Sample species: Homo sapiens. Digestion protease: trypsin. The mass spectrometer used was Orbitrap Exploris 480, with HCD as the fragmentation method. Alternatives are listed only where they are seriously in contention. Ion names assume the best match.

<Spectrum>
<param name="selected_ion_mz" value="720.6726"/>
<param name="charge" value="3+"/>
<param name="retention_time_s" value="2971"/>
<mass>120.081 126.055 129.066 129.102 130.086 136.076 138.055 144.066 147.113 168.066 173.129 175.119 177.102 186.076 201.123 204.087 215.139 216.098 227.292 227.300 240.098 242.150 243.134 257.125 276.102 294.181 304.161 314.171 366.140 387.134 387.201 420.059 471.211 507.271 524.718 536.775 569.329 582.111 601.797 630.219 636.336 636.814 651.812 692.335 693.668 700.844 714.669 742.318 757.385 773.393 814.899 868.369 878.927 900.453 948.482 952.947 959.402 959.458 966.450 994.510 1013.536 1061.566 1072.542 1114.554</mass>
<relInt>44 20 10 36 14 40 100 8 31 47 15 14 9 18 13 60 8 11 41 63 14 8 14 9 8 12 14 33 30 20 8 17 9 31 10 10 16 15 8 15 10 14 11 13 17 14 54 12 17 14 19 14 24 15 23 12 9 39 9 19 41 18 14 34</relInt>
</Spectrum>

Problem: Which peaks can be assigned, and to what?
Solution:
147.113  y1 +K
294.181  y2 +F
636.336  y5 +NDI
773.393  y6 +H
387.201  y6++
959.458  y8 +DA
1072.542  y9 +I
536.775  y9++
636.814  y11++ +AE
700.844  y12++ +Q
757.385  y13++ +I
814.899  y14++ +D
878.927  y15++ +Q
257.125  b2 +QQ
129.102  y1-H2O
130.086  y1-NH3
692.335  y12-NH3++
240.098  b2-NH3
387.134  b3-NH3
630.219  b5-NH3
742.318  b6-H2O
868.369  b15-H2O++
714.669  precursor-H2O+++
314.171  int(AEI)
120.081  immonium F

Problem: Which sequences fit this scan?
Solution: QQM[+15.9949]QDIQAEIDAHNDIFK [0.99]

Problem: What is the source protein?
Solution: Utrophin (UTRN, P46939), residues 2490 to 2507.

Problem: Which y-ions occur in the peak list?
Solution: y1, y2, y5, y6, y8, y9, y11, y12, y13, y14 and y15.

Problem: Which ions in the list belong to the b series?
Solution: b2.